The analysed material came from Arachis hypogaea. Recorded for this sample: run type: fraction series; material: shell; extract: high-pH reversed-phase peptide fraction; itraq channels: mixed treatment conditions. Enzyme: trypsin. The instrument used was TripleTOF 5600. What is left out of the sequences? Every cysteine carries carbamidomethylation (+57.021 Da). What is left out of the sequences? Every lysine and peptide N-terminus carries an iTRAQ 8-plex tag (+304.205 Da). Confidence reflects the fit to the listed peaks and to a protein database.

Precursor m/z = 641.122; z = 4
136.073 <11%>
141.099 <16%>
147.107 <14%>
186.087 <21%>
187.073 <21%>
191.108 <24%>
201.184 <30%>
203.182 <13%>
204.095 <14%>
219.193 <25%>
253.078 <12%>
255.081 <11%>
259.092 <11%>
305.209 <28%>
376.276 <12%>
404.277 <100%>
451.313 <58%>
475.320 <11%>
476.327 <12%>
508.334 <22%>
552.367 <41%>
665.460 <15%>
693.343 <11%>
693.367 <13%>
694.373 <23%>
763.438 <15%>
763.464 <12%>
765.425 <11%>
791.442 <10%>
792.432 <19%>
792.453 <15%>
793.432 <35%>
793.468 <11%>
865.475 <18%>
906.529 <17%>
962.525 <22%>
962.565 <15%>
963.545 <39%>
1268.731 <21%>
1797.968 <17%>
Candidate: VPGYDKPVEFGVLTK [good, 90%]
PTMs: only the fixed ones
Monoisotopic mass: 2560.5033 Da
Intensity explained: 36%
Cleavages seen: 6 of 14
Residues whose order the peaks leave open: P2-K6, P7-G11
Peaks accounted for: 136.073 imm Y, 305.209 tag ion, 376.276 a1, 404.277 b1, 451.313 y1, 552.367 y2, 665.460 y3, 1268.731 b6, 1797.968 b11